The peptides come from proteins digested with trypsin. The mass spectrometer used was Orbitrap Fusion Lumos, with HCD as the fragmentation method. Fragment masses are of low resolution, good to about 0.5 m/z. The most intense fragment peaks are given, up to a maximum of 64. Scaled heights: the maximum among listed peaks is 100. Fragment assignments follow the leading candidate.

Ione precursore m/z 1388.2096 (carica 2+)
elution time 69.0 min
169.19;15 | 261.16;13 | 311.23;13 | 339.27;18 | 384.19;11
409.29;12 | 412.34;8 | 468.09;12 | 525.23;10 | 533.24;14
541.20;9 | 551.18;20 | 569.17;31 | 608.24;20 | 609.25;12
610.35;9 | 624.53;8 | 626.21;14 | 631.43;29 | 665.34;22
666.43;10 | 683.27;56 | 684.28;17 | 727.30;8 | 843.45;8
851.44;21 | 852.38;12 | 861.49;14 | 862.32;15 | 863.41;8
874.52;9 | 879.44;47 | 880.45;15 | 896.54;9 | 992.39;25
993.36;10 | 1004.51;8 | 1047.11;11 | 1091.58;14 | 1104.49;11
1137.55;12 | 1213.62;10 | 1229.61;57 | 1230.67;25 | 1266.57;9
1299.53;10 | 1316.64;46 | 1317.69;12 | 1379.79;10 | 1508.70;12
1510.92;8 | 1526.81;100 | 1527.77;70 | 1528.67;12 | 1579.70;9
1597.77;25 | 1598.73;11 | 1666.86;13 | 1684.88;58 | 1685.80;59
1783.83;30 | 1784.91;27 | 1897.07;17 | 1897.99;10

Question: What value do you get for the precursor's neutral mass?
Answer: With 1.00728 as the proton mass, (m/z − 1.00728) × 2 = 2774.405 Da.

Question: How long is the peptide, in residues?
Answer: Number of residues: 26.

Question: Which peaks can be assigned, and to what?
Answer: 261.16: y2, 311.23: a3, 339.27: b3, 468.09: b4, 541.20: a5, 551.18: b5-H2O, 569.17: b5, 608.24: b6-H2O, 626.21: b6, 631.43: y5, 665.34: b7-H2O, 666.43: b7-H2O+i, 683.27: b7, 684.28: b7+i, 851.44: a9, 861.49: b9-H2O, 862.32: b9-NH3, 863.41: b9-NH3+i, 874.52: y7, 879.44: b9, 880.45: b9+i, 992.39: b10, 993.36: b10+i, 1047.11: y19²⁺, 1091.58: b11, 1229.61: y10, 1230.67: y10+i, 1299.53: y11-NH3, 1316.64: y11, 1317.69: y11+i, 1508.70: y13-H2O, 1526.81: y13, 1527.77: y13+i, 1597.77: y14, 1598.73: y14+i, 1666.86: y15-H2O, 1684.88: y15, 1685.80: y15+i, 1783.83: y16, 1784.91: y16+i, 1897.07: y17, 1897.99: y17+i

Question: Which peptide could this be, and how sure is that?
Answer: [Gln->pyro-Glu]-QLNETGGPVLVSAPISPEEQDKLENK [very high]

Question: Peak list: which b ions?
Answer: b3, b4, b5, b6, b7, b9, b10 and b11.

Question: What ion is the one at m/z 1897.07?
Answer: Ion: y17. m/z: 1897.07. Corresponds to the last 17 residues (LVSAPISPEEQDKLENK), charge 1+.

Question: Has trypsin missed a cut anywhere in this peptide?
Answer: 1 in total, after K22.